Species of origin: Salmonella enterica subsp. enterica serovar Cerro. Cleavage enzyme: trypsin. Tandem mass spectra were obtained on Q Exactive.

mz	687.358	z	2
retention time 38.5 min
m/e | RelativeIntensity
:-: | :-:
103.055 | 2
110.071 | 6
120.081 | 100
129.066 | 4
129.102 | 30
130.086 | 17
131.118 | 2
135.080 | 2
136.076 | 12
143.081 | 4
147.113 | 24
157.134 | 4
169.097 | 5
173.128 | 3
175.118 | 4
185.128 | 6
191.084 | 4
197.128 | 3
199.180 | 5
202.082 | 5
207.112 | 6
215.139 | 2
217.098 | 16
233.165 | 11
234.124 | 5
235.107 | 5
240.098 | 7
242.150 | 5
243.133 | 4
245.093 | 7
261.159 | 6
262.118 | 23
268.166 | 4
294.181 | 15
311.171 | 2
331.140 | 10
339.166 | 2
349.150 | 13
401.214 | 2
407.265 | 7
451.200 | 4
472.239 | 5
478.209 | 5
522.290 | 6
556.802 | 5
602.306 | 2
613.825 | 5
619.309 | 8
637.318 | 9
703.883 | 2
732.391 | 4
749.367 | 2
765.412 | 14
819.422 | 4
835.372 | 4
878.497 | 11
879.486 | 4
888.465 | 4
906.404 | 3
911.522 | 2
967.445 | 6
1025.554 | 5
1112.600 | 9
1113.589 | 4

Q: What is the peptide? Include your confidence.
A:
1. FNSFIKDDLFK 99%

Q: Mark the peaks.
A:
120.081 → immonium F
129.102 → y1-H2O+
130.086 → y1-NH3+
147.113 → y1+
202.082 → int NS
207.112 → int SF-CO
217.098 → int SF-H2O
233.165 → int FI-CO
234.124 → a2+
235.107 → int SF
245.093 → b2-NH3+
261.159 → int FI
262.118 → b2+
294.181 → y2+
331.140 → b3-H2O+
349.150 → b3+
407.265 → y3+
472.239 → int IKDD
478.209 → b4-H2O+
522.290 → y4+
556.802 → y9++
613.825 → y10++
619.309 → y5-H2O+
637.318 → y5+
765.412 → y6+
878.497 → y7+
967.445 → b8+
1112.600 → y9+